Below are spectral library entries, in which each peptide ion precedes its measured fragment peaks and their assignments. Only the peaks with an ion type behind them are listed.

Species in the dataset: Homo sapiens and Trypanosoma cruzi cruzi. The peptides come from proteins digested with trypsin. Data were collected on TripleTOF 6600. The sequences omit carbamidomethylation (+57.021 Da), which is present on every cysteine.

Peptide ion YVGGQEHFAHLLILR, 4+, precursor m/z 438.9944
101.071[7] imm. Q
110.071[25] imm. H
115.050[8] int(GG)
120.080[7] imm. F
136.076[100] imm. Y
157.098[5] int(VG)
175.119[12] y1
199.181[6] int(LL-CO)
209.105[3] int(AH)
227.176[7] int(LL)
235.145[42] a2
243.109[6] int(GGQ)
249.099[4] int(EH-H2O)
257.140[3] int(HF-CO)
263.138[4] b2
267.109[5] int(EH)
271.176[6] y2-NH3
285.134[7] int(HF)
288.202[9] y2
356.171[5] int(HFA)
401.287[26] y3
491.814[6] y8++
514.371[60] y4
627.456[44] y5
680.378[4] y11-NH3++
764.513[18] y6
835.552[26] y7
982.619[22] y8
1119.678[7] y9
1230.710[10] y10-H2O
1248.720[13] y10
1359.760[5] y11-NH3
1433.797[6] y12
1490.825[37] y13
Assignment confidence: confident, 99%

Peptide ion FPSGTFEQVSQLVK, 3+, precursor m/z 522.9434
101.072[14] imm. Q
102.055[24] imm. E
120.080[39] imm. F
129.102[4] y1-H2O
147.114[14] y1
216.096[7] int(SQ)
245.125[4] b2
246.184[10] y2
315.165[6] int(QVS)
359.263[7] y3
428.248[11] int(VSQL)
470.295[7] y4-NH3
472.217[16] b5-H2O
487.324[8] y4
490.230[29] b5
557.330[4] y5-NH3
574.356[100] y5
609.307[10] a6
619.279[23] b6-H2O
637.304[36] b6
673.424[63] y6
748.335[13] b7-H2O
766.344[34] b7
784.445[29] y7-NH3
801.475[19] y7
876.402[5] b8-H2O
894.400[24] b8
930.527[5] y8
1208.554[7] b11
Assignment confidence: confident, 98%

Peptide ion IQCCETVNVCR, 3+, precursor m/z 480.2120
102.056[9] imm. E
133.044[14] imm. C(cam)
175.120[5] y1
335.149[11] y2
434.225[16] y3
531.237[8] y4-NH3
548.261[100] y4
562.208[9] b4
630.315[9] y5-NH3
647.329[28] y5
748.390[16] y6
774.296[19] b6-H2O
792.293[7] b6
Assignment confidence: confident, 99%